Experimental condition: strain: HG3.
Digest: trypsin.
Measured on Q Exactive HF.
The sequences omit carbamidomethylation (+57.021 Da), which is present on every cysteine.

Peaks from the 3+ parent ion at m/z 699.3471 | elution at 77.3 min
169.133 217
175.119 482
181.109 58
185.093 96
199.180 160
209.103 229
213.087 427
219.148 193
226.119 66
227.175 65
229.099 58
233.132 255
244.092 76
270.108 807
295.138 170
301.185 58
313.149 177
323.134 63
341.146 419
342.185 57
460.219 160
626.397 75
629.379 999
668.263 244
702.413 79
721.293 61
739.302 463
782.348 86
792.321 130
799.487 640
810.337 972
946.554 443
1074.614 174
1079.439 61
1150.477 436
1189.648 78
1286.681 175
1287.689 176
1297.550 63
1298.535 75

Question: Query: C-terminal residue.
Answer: Arginine [R].

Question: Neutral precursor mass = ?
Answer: 2095.019 Da, calculated as (m/z − 1.00728) × 3.

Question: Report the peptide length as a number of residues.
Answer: The peptide is 21 residues long.

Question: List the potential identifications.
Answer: HADGTEGAAPDGAFVAPMLLR (99%)

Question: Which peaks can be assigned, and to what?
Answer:
* 175.119 = y1
* 181.109 = a2
* 185.093 = int PD-CO
* 199.180 = int LL-CO
* 209.103 = b2
* 213.087 = int PD
* 227.175 = int LL
* 229.099 = int PM
* 244.092 = int ADG
* 270.108 = int PDG
* 341.146 = int APDG
* 342.185 = int PML
* 629.379 = y5
* 668.263 = b7
* 721.293 = b8-H2O
* 739.302 = b8
* 782.348 = a9
* 792.321 = b9-H2O
* 799.487 = y7
* 810.337 = b9
* 946.554 = y8
* 1074.614 = y10
* 1079.439 = b12
* 1150.477 = b13
* 1189.648 = y11
* 1297.550 = b14

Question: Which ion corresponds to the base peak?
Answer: The peak at m/z 629.379 is the ion y5, which here means the last 5 residues (PMLLR), charge 1+.

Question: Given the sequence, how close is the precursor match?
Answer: The m/z calculates to 699.3458, so the error is +1.8 ppm.